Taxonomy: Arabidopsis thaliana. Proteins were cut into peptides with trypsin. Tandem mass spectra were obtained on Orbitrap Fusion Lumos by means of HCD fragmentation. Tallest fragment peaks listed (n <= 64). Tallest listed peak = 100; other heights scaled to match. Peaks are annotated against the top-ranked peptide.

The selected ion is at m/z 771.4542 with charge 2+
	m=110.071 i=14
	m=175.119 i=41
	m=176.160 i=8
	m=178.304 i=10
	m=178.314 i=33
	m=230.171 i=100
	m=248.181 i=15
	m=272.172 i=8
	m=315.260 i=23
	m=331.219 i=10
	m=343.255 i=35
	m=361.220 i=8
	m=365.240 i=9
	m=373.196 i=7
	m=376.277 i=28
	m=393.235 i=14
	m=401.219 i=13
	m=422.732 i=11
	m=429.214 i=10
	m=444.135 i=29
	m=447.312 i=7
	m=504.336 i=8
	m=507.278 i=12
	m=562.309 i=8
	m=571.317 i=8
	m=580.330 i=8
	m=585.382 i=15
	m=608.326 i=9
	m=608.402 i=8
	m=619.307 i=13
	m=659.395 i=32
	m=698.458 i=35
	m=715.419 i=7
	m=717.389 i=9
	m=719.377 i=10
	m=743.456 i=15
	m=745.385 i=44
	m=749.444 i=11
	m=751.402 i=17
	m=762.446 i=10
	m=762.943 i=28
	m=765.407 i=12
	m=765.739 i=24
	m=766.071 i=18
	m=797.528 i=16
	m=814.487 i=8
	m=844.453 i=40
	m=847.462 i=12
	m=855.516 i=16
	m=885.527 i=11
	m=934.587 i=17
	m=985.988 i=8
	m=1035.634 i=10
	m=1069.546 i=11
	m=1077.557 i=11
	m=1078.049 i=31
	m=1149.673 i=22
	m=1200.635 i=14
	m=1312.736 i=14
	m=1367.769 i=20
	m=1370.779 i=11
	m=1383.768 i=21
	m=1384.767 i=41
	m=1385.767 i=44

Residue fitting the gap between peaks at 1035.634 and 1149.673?
Gap 114.039: asparagine (N), residue mass 114.043.

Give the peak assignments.
175.119 is y1 +R, 698.458 is y6, 797.528 is y7 +V, 934.587 is y8 +H, 1035.634 is y9 +T, 1149.673 is y10 +N, 393.235 is b1 +(tmt)-Y, 507.278 is b2 +N, 608.326 is b3 +T, 745.385 is b4 +H, 844.453 is b5 +V, 422.732 is b5++, 571.317 is b8++ +PTV, 562.309 is b8-H2O++, 365.240 is a1, 580.330 is a3, 717.389 is a4, 762.446 is prec-H2O++, 762.943 is prec-NH3++, 110.071 is Imm-H, 230.171 is tag ion

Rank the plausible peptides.
(tmt)-YNTHVPTVILR
How sure: 99%
Other contenders: -

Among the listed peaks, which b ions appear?
b1, b2, b3, b4, b5 and b8.

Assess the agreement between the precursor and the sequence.
That is an error of +0.6 ppm, since the calculated m/z is 771.4537.

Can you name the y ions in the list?
y1, y6, y7, y8, y9 and y10.